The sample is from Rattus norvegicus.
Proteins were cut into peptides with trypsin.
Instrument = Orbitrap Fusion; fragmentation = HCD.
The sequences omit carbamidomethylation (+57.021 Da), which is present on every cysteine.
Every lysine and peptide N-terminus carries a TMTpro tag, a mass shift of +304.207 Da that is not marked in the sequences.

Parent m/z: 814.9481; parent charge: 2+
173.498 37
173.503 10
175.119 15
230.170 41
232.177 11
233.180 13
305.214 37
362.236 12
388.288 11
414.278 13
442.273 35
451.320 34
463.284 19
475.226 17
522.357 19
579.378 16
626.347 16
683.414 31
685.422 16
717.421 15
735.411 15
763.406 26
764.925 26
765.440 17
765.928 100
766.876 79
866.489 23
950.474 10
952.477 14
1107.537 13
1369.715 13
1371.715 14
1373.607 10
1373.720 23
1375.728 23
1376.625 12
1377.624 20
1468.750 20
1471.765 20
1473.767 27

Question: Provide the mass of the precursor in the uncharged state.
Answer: Taking the proton mass 1.00728 off the m/z and then multiplying by 2 gives 1627.882 Da.

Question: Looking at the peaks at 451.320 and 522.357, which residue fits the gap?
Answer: The gap equals 71.037 and corresponds to alanine (A), which has a residue mass of 71.037.

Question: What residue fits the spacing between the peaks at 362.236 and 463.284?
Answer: The gap is 101.048, which matches threonine (T), residue mass 101.048.

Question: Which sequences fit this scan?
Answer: {"GTYHTNEAK": "99%"}

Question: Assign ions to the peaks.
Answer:
mz,ion
305.214,cleaved tag
362.236,b1
451.320,y1
463.284,b2
522.357,y2
626.347,b3
735.411,a4
763.406,b4
765.440,y4
866.489,y5
1107.537,b7